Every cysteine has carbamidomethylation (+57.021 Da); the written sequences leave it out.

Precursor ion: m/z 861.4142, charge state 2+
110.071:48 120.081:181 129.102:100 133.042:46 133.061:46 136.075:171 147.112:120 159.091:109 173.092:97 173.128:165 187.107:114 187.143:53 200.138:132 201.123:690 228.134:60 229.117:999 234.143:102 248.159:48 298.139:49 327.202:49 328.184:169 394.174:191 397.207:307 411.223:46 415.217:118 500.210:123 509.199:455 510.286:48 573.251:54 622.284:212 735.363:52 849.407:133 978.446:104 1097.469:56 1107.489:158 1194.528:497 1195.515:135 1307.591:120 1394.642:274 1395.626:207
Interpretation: DLVSLSEQ(+0.98)NLIDCSK
Match confidence: strong, 95%
Modified residues: deamidation on Q8; Calculated monoisotopic mass: 1720.8189 Da; Intensity explained: 76%; Source protein: Cysteine proteinase 4 (cprD, P54639); Protein positions: 157-171; Taxon: Dictyostelium discoideum; Measured neutral mass: 1720.814 Da
Explained peaks: y1-H2O at 129.102, C(cam) immonium at 133.042, y1 at 147.112, internal VS at 187.107, internal NL-CO at 200.138, a2 at 201.123, internal NL at 228.134, b2 at 229.117, y2 at 234.143, b3 at 328.184, y3 at 394.174, b4-H2O at 397.207, b4 at 415.217, y4 at 509.199, b5-H2O at 510.286, y5 at 622.284, y6 at 735.363, y7 at 849.407, y8 at 978.446, y9 at 1107.489, y10 at 1194.528, y11 at 1307.591, y12 at 1394.642

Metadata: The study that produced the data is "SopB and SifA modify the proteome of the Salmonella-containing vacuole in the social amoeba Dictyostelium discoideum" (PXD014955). The study's record names Dictyostelium discoideum and Salmonella enterica subsp. enterica serovar Typhimurium str. 14028S. Recorded for this sample: fraction: gel slice 7. Enzyme: trypsin. Fragmentation: HCD; instrument: Q Exactive.